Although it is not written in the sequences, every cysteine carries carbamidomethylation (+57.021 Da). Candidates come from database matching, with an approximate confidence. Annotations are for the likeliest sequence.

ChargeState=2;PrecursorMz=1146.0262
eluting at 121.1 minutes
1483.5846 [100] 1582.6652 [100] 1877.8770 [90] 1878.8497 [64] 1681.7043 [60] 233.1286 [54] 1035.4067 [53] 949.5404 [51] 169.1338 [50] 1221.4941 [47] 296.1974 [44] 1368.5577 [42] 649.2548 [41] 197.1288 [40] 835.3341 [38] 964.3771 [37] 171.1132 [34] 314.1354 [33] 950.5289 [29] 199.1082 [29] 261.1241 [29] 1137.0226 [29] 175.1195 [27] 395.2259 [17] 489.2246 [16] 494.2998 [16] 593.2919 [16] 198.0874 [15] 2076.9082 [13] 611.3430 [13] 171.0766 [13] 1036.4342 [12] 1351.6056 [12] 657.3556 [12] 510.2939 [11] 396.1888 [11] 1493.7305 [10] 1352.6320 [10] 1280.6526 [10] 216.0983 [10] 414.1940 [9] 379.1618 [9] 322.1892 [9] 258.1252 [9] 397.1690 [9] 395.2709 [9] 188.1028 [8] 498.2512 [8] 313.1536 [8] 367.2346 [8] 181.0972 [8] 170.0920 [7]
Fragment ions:
m/z 175.12: y1 +R
m/z 489.22: y4 +GPC
m/z 649.25: y5 +C
m/z 835.33: y6 +W
m/z 964.38: y7 +E
m/z 1035.41: y8 +A
m/z 1221.49: y9 +W
m/z 1368.56: y10 +F
m/z 1483.58: y11 +D
m/z 1582.67: y12 +V
m/z 1681.70: y13 +V
m/z 1877.88: y15 +PV
m/z 216.10: b2 +QS
m/z 313.15: b3 +P
m/z 414.19: b4 +T
m/z 198.09: b2-H2O
m/z 396.19: b4-H2O
m/z 397.17: b4-NH3
m/z 593.29: b6-NH3
m/z 188.10: a2
m/z 1137.02: precursor-H2O^2
m/z 169.13: int PV-CO
m/z 171.11: int PT-CO
m/z 181.10: int PT-H2O
m/z 197.13: int PV
m/z 199.11: int PT
m/z 258.13: int WA
m/z 296.20: int PVV
m/z 395.23: int PTPV
m/z 494.30: int PTPVV
m/z 510.29: int PVVVD
Match: QSPTPVVVDFWAEWCGPCR
Match confidence: 0.99
Precursor error: +3.4 ppm | Explained intensity: 71% | Taxon: Paracoccus denitrificans | Observed mass: 2290.038 Da | Stretches of unproven order: Q1-S2, P5-V6, G16-C18

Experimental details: The material is from Paracoccus denitrificans PD1222. Mid-exponential cells in minimal medium with succinate or glycolate; SDS lysis with heat and sonication, TCEP reduction, iodoacetamide alkylation, SP3 cleanup, trypsin digestion, C18 desalting; LC-MS/MS on Q Exactive. The sample: strain: PD1222; material: cells; time: mid-exponential phase; extract: SDS lysate, tryptic peptides (SP3). Proteolysis: trypsin. Acquisition instrument: Q Exactive.